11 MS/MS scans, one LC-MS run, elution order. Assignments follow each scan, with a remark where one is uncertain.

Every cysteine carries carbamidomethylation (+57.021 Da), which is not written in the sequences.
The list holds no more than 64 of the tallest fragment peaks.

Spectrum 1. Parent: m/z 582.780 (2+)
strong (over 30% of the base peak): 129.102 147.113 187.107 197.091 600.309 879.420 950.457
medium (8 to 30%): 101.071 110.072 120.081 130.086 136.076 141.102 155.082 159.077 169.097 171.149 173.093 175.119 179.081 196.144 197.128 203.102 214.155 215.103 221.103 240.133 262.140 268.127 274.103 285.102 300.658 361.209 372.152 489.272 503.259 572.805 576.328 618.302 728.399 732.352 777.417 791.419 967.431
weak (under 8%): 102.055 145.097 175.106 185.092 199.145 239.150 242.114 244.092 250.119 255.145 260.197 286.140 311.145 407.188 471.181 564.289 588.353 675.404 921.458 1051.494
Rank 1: [+42.0106]-ATAFNEQVDK, 99%
Chemical formula: C50H77N13O19; Explained intensity: 47%; Cleavages seen: 7 of 9; Source protein: Replication protein A 70 kDa DNA-binding subunit (RPA1, P27694); Measured neutral mass: 1163.545 Da
Assignments: 101.07 immonium Q, 102.06 immonium E, 120.08 immonium F, 129.10 y1-H2O, 130.09 y1-NH3, 145.10 TA-CO internal, 147.11 y1, 155.08 TA-H2O internal, 173.09 TA internal, 187.11 a2, 197.09 b2-H2O, 215.10 b2, 244.09 NE internal, 262.14 y2, 268.13 b3-H2O, 286.14 b3, 361.21 y3, 372.15 NEQ internal, 489.27 y4, 732.35 y6, 879.42 y7, 950.46 y8

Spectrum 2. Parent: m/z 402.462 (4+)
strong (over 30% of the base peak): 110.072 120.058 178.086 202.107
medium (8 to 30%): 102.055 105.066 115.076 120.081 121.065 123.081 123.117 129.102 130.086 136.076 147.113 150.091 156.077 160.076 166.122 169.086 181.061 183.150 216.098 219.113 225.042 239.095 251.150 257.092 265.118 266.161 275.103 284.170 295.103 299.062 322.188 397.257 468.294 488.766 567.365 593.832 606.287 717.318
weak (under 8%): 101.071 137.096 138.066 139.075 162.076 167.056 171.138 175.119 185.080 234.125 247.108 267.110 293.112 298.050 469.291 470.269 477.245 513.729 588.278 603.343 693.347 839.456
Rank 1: [+42.0106]-YSQPLHEEIALHK, 99%
Chemical formula: C73H111N19O22; Explained intensity: 45%; Cleavages seen: 9 of 12; Measured neutral mass: 1605.819 Da
Assignments: 101.07 immonium Q, 102.06 immonium E, 110.07 immonium H, 129.10 y1-H2O, 130.09 y1-NH3, 136.08 immonium Y, 147.11 y1, 178.09 a1, 265.12 a2, 266.16 y2-H2O, 275.10 b2-H2O, 284.17 y2, 293.11 b2, 322.19 ALH internal, 397.26 y3, 468.29 y4, 477.25 PLHE internal, 488.77 y8²⁺, 513.73 b8²⁺, 593.83 y10²⁺, 606.29 PLHEE internal, 839.46 y7

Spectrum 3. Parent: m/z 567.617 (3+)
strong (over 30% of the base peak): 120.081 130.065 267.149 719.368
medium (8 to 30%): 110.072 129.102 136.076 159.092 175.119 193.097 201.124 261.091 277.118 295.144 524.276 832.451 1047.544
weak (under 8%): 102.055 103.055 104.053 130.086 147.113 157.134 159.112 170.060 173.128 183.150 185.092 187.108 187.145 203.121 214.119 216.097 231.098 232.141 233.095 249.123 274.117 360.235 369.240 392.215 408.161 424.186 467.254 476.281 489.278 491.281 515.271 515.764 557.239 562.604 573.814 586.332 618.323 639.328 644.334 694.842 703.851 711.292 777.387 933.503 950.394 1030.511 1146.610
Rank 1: FFEMVNTITEEKGR, 99%
Chemical formula: C75H117N19O24S; Explained intensity: 64%; Cleavages seen: 13 of 13; Source protein: Mitogen-activated protein kinase kinase kinase 5 (MAP3K5, Q99683); Measured neutral mass: 1699.829 Da
Assignments: 102.06 immonium E, 104.05 immonium M, 120.08 immonium F, 175.12 y1, 214.12 VN internal, 216.10 NT internal, 231.10 TE internal, 232.14 y2, 233.10 EM-CO internal, 249.12 FE-CO internal, 261.09 EM internal, 267.15 a2, 277.12 FE internal, 295.14 b2, 360.24 y3, 408.16 FEM internal, 424.19 b3, 467.25 y8²⁺, 489.28 y4, 515.27 y9-H2O²⁺, 515.76 y9-NH3²⁺, 524.28 y9²⁺, 573.81 y10²⁺, 618.32 y5, 639.33 y11²⁺, 694.84 y12-H2O²⁺, 703.85 y12²⁺, 719.37 y6, 777.39 y13²⁺, 832.45 y7, 933.50 y8, 1030.51 y9-NH3, 1047.54 y9, 1146.61 y10

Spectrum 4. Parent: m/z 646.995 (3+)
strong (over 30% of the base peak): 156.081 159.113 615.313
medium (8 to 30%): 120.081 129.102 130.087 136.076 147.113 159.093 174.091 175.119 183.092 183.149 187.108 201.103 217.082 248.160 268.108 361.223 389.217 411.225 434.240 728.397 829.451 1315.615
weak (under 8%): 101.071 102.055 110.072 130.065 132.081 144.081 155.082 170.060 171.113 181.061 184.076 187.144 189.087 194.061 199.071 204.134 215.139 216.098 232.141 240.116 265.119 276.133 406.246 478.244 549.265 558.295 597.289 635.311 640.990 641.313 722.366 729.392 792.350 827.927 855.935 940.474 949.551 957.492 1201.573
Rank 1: [+42.0106]-WGPLKDNEQTIGFYTK, 99%
Chemical formula: C90H131N21O27; Explained intensity: 41%; Cleavages seen: 11 of 15; Source protein: Mitogen-activated protein kinase kinase kinase 5 (MAP3K5, Q99683); Measured neutral mass: 1937.963 Da
Assignments: 101.07 immonium Q, 102.06 immonium E, 120.08 immonium F, 129.10 y1-H2O, 130.09 y1-NH3, 136.08 immonium Y, 147.11 y1, 159.09 immonium W, 201.10 a1, 248.16 y2, 268.11 b2-H2O, 411.23 y3, 478.24 b4-H2O, 558.30 y4, 597.29 b10-H2O²⁺, 615.31 y5, 640.99 p-H2O³⁺, 641.31 p-NH3³⁺, 722.37 y12²⁺, 728.40 y6, 829.45 y7, 855.94 y15²⁺, 940.47 y8-NH3, 957.49 y8, 1315.62 y11

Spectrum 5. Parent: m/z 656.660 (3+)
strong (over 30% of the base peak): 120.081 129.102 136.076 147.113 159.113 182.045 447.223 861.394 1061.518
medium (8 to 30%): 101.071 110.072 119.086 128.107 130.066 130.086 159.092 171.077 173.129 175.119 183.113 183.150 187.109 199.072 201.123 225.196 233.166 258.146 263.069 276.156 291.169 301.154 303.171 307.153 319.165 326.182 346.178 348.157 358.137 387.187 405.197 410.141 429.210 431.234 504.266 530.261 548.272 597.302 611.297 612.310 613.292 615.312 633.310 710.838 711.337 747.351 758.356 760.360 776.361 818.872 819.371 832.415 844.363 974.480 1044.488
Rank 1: [+42.0106]-IYQPSYLSINNEVEEK, 99%
Chemical formula: C88H134N20O31; Explained intensity: 62%; Cleavages seen: 11 of 15; Source protein: Mitogen-activated protein kinase kinase kinase 5 (MAP3K5, Q99683); Measured neutral mass: 1966.958 Da
Assignments: 101.07 immonium Q, 128.11 a1, 129.10 y1-H2O, 130.07 y2-NH3²⁺, 130.09 y1-NH3, 136.08 immonium Y, 147.11 y1, 173.13 LS-CO internal, 183.11 LS-H2O internal, 201.12 LS internal, 258.15 y2-H2O, 276.16 y2, 291.17 a2, 301.15 b2-H2O, 319.17 b2, 348.16 PSY internal, 358.14 NNE internal, 387.19 y3-H2O, 405.20 y3, 429.21 b3-H2O, 447.22 b3, 504.27 y4, 548.27 PSYLS internal, 613.29 b5-H2O, 633.31 y5, 747.35 y6, 776.36 b6-H2O, 844.36 y7-NH3, 861.39 y7, 974.48 y8, 1044.49 y9-NH3, 1061.52 y9

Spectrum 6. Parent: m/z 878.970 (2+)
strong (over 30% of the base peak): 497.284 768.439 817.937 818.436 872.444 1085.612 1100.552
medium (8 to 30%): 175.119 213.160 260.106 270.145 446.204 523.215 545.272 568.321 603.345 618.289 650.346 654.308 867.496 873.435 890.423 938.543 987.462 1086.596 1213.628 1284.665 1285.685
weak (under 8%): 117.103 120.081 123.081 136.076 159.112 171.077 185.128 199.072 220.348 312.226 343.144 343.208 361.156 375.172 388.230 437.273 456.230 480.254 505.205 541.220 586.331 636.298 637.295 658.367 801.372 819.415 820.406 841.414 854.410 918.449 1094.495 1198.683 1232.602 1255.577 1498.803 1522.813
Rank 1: [+42.0106]-SSGPTSLFAVTVAPPGAR, 90%
Chemical formula: C78H125N21O25; Explained intensity: 33%; Cleavages seen: 7 of 17; Source protein: Heterogeneous nuclear ribonucleoprotein U (HNRNPU, Q00839); Measured neutral mass: 1755.925 Da
Assignments: 120.08 immonium F, 175.12 y1, 199.07 b2-H2O, 480.25 y5-NH3, 497.28 y5, 541.22 b6-H2O, 568.32 y6, 654.31 b7-H2O, 768.44 y8, 801.37 b8-H2O, 890.42 b9, 938.54 y10, 1085.61 y11

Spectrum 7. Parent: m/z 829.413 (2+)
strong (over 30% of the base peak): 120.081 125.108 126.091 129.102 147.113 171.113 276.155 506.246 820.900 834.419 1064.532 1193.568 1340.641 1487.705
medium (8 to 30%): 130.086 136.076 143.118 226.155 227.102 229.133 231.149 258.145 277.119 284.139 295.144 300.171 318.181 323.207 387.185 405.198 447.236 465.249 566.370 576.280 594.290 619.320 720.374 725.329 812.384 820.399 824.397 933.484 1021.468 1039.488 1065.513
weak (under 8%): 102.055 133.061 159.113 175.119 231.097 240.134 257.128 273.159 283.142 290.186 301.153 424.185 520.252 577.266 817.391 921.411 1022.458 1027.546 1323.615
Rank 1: [+42.0106]-KFFEMVNTITEEK, 99%
Chemical formula: C75H116N16O24S; Explained intensity: 75%; Cleavages seen: 12 of 12; Source protein: Mitogen-activated protein kinase kinase kinase 5 (MAP3K5, Q99683); Measured neutral mass: 1656.811 Da
Assignments: 102.06 immonium E, 120.08 immonium F, 129.10 y1-H2O, 130.09 y1-NH3, 143.12 a1, 147.11 y1, 171.11 b1, 231.10 TE internal, 258.15 y2-H2O, 276.16 y2, 277.12 FE internal, 290.19 a2, 295.14 FF internal, 300.17 b2-H2O, 301.15 b2-NH3, 318.18 b2, 387.19 y3-H2O, 405.20 y3, 424.19 FFE internal, 447.24 b3-H2O, 465.25 b3, 506.25 y4, 520.25 b8²⁺, 576.28 b4-H2O, 577.27 b4-NH3, 594.29 b4, 619.32 y5, 720.37 y6, 725.33 b5, 817.39 y7-NH3, 820.40 p-H2O²⁺, 820.90 p-NH3²⁺, 824.40 b6, 834.42 y7, 921.41 b7-NH3, 933.48 y8, 1021.47 b8-H2O, 1022.46 b8-NH3, 1039.49 b8, 1064.53 y9, 1193.57 y10, 1323.62 y11-NH3, 1340.64 y11, 1487.71 y12

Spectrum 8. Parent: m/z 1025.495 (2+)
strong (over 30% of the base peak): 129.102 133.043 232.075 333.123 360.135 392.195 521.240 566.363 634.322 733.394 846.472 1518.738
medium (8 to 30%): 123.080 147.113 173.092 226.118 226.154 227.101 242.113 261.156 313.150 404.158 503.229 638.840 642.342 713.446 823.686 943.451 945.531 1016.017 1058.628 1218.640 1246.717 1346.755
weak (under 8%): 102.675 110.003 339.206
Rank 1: TACAQGDQCLVLVLEMNK, 99%
Chemical formula: C84H144N24O29S3; Explained intensity: 77%; Cleavages seen: 14 of 17; Source protein: Mitogen-activated protein kinase kinase kinase 6 (MAP3K6, O95382); Measured neutral mass: 2048.975 Da
Assignments: 129.10 y1-H2O, 133.04 immonium C(cam), 147.11 y1, 173.09 b2, 232.08 AC internal, 261.16 y2, 333.12 b3, 360.14 CAQ internal, 392.20 y3, 404.16 b4, 503.23 y4-H2O, 521.24 y4, 634.32 y5, 733.39 y6, 846.47 y7, 945.53 y8, 1058.63 y9, 1218.64 y10, 1518.74 y13

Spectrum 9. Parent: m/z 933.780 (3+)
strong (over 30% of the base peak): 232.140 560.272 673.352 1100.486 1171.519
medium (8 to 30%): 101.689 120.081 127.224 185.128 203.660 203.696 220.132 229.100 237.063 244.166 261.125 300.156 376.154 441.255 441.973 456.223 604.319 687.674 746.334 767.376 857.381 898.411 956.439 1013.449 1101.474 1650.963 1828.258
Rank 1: ALDIM[+15.9949]IPMVQSEGQVASDMYCLVGR, 90%
Chemical formula: C118H195N31O39S4; Explained intensity: 70%; Cleavages seen: 11 of 24; Source protein: Mitogen-activated protein kinase kinase kinase 5 (MAP3K5, Q99683); Measured neutral mass: 2798.318 Da
Assignments: 185.13 b2, 229.10 PM internal, 232.14 y2, 261.13 IM[+15.9949] internal, 300.16 b3, 376.15 DIM[+15.9949] internal, 456.22 PMVQ internal, 560.27 b5, 604.32 y5, 673.35 b6, 767.38 y6, 898.41 y7, 1013.45 y8, 1100.49 y9, 1171.52 y10

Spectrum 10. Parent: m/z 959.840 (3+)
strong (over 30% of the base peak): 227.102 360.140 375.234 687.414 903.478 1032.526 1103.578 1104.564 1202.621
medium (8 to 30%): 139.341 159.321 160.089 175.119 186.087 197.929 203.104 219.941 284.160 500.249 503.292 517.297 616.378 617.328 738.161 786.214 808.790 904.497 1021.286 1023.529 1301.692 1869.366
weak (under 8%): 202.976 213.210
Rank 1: TTVAYVINEASQGQLVVAESEALQSLR picked at isotope +1, 80%
Measured neutral mass: 2876.498 Da (M+1 peak)
Assignments: 175.12 y1, 186.09 QG internal, 203.10 b2, 284.16 b3-H2O, 375.23 y3, 503.29 y4, 616.38 y5, 617.33 b6-H2O, 687.41 y6, 903.48 y8, 1032.53 y9, 1103.58 y10, 1202.62 y11, 1301.69 y12

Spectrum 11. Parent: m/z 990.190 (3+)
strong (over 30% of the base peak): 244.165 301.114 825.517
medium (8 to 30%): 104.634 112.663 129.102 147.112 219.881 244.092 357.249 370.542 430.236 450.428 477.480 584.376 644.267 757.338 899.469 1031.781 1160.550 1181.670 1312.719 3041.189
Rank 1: NEGVSSVLLGASNADQLMENIGAIQVLPK picked at isotope +1, 90%
Chemical formula: C127H215N35O44S; Explained intensity: 63%; Cleavages seen: 8 of 28; Source protein: Voltage-gated potassium channel subunit beta-2 (KCNAB2, Q13303); Measured neutral mass: 2967.548 Da (M+1 peak)
Assignments: 129.10 y1-H2O, 147.11 y1, 244.09 b2, 244.17 y2, 301.11 b3, 357.25 y3, 584.38 y5, 825.52 y8, 1312.72 y12

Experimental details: Material from Homo sapiens was analysed. Sample details: tag: HA. Digestion was done with trypsin. Fragmentation used: HCD.